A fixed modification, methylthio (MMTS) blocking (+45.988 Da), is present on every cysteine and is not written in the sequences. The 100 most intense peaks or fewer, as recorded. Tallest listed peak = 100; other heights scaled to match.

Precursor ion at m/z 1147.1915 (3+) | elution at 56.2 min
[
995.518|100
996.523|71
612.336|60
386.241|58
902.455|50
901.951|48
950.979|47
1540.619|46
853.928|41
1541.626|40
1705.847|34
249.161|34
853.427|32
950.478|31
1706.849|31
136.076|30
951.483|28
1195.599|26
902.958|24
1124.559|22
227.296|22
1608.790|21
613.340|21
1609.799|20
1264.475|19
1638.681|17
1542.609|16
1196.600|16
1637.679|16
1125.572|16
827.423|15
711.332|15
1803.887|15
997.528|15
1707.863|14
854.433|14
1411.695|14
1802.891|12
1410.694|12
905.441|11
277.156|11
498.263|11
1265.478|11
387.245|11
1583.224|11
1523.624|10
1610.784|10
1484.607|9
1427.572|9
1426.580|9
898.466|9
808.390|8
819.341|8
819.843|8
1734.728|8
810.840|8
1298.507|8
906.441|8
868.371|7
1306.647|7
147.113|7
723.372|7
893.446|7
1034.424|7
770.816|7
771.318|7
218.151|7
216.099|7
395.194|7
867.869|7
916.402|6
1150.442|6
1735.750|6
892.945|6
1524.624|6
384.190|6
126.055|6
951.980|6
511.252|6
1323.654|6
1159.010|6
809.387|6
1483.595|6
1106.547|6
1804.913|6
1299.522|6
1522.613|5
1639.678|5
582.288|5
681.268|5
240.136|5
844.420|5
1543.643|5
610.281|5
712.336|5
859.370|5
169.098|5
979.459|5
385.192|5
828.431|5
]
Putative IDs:
- YLN[Deamidated]DYESSHSTGAGGPPPPTSQAEPASQPEPAAK (prob. 95%)
Monoisotopic mass: 3438.5488 Da
Precursor mass error: +1.1 ppm
Share of listed intensity explained: 86%
Bonds covered: 19 of 33
Residues the ladder does not order: Y1-L2, N3-T11, G12-A13, P19-T20, S27-Q28, P29-E30, P31-A32
Peak annotations:
m/z 147.11: y1
m/z 218.15: y2
m/z 386.24: y4
m/z 612.34: y6
m/z 827.42: y8
m/z 898.47: y9
m/z 995.52: y10
m/z 498.26: y10++
m/z 1124.56: y11
m/z 1195.60: y12
m/z 1323.65: y13
m/z 1410.69: y14
m/z 1608.79: y16
m/z 1705.85: y17
m/z 853.43: y17++
m/z 1802.89: y18
m/z 901.95: y18++
m/z 950.48: y19++
m/z 277.16: b2
m/z 1298.51: b11
m/z 1426.58: b13
m/z 1483.60: b14
m/z 1540.62: b15
m/z 770.82: b15++
m/z 1637.68: b16
m/z 819.34: b16++
m/z 1734.73: b17
m/z 867.87: b17++
m/z 916.40: b18++
m/z 723.37: y7-NH3
m/z 1106.55: y11-H2O
m/z 1306.65: y13-NH3
m/z 844.42: y17-H2O++
m/z 892.95: y18-H2O++
m/z 1522.61: b15-H2O
m/z 249.16: a2
m/z 169.10: internal PA
m/z 216.10: internal SQ
m/z 240.14: internal PAA
m/z 384.19: internal PASQ
m/z 395.19: internal PEPA
m/z 511.25: internal PPTSQ
m/z 582.29: internal PPTSQA
m/z 610.28: internal PASQPE
m/z 136.08: immonium Y
m/z 387.25: y4 iso1
m/z 613.34: y6 iso1
m/z 771.32: b15++ iso1
m/z 819.84: b16++ iso1
m/z 828.43: y8 iso1
m/z 853.93: y17++ iso1
m/z 854.43: y17++ iso2
m/z 868.37: b17++ iso1
m/z 893.45: y18-H2O++ iso1
m/z 902.46: y18++ iso1
m/z 902.96: y18++ iso2
m/z 950.98: y19++ iso1
m/z 951.48: y19++ iso2
m/z 951.98: y19++ iso3
m/z 996.52: y10 iso1
m/z 997.53: y10 iso2
m/z 1125.57: y11 iso1
m/z 1196.60: y12 iso1
m/z 1411.70: y14 iso1
m/z 1427.57: b13 iso1
m/z 1484.61: b14 iso1
m/z 1523.62: b15-H2O iso1
m/z 1524.62: b15-H2O iso2
m/z 1541.63: b15 iso1
m/z 1609.80: y16 iso1
m/z 1638.68: b16 iso1
m/z 1639.68: b16 iso2
m/z 1706.85: y17 iso1
m/z 1707.86: y17 iso2
m/z 1803.89: y18 iso1

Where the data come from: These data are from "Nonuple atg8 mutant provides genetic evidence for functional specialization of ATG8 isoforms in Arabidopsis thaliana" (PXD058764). Species sampled: Arabidopsis thaliana. Experimental condition: strain: Col-0; material: seedlings, 7-day-old; extract: streptavidin pull-down of biotinylated proteins, on-bead trypsin digest. Peptides were produced with trypsin as the protease. The instrument was Orbitrap Exploris 480, and the fragmentation method was HCD.